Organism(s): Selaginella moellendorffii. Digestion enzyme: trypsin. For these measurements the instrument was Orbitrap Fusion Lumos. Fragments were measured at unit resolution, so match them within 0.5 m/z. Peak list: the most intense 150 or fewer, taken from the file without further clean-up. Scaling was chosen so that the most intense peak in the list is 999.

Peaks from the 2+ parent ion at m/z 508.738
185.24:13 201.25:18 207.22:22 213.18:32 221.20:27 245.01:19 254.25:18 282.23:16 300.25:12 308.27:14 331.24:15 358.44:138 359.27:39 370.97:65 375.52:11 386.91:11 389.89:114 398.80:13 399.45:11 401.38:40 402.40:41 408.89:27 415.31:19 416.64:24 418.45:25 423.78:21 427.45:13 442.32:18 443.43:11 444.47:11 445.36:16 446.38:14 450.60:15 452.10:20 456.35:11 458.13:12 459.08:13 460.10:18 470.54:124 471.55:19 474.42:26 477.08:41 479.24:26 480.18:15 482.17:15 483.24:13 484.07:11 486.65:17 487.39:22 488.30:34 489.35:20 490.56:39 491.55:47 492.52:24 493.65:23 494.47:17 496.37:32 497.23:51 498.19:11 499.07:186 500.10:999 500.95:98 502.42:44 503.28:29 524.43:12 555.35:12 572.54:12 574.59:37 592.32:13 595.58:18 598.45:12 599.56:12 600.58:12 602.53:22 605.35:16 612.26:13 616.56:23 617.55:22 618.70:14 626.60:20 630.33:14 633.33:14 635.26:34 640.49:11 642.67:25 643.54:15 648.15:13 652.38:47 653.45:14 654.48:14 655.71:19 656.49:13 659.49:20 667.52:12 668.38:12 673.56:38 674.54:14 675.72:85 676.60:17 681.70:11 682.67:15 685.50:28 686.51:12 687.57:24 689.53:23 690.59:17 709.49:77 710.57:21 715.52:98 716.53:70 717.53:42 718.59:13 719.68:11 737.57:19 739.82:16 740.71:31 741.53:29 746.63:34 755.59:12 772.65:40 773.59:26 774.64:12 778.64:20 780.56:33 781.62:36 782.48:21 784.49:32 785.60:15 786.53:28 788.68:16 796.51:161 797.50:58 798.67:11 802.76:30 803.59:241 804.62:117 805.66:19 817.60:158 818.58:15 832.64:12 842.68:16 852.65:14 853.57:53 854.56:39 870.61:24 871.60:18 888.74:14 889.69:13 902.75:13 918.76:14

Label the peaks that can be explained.
parent-H2O++: 500.10
y8: 796.51
y3-NH3: 358.44
y8-H2O++: 389.89
y7: 709.49
y8 isotope: 797.50
y9: 853.57
y6: 652.38
y3-NH3 isotope: 359.27
b2: 221.20
b6: 479.24
b9: 870.61
y7 isotope: 710.57
y6 isotope: 653.45

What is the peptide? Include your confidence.
YGSGGGYIDK
Chance of being right: 99%
Other candidates: -

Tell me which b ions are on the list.
b2, b6 and b9.

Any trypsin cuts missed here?
No.